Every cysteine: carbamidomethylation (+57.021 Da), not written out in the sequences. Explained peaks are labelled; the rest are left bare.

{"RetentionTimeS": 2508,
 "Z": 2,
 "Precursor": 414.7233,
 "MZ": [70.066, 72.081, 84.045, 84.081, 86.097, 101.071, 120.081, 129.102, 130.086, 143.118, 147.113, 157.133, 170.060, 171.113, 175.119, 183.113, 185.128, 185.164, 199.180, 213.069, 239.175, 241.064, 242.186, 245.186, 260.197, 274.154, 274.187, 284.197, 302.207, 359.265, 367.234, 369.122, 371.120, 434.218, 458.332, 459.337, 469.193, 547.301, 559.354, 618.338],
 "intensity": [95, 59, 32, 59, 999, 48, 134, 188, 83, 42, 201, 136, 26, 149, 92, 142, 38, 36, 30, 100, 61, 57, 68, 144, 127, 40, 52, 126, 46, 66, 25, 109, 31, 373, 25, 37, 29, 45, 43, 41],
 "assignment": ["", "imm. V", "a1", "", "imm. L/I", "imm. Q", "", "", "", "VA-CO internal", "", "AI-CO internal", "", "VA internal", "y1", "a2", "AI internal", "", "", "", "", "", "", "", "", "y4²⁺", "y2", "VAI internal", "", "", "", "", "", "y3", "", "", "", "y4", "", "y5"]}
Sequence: [-17.0265]-QVAICVR
How sure: 99%
Competing matches: none in contention
PTMs: cyclisation to pyroglutamate on the N-terminus | Molecular formula: C35H61N11O10S | Precursor mass error: -0.4 ppm | Share of listed intensity explained: 57% | Bonds covered: 5 of 6 | Measured neutral mass: 827.432 Da | Residues whose order the peaks leave open: Q1-V2

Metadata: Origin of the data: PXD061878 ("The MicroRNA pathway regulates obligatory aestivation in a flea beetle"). Source species: Psylliodes chrysocephalus. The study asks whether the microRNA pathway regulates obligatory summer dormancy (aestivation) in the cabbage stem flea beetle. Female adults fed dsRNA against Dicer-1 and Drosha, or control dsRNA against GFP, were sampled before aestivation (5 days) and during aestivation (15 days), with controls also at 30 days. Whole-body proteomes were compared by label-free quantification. Sample conditions: material: whole body, adult females (pool of 4). For digestion, trypsin was used. Note that the data were acquired on Q Exactive with HCD fragmentation.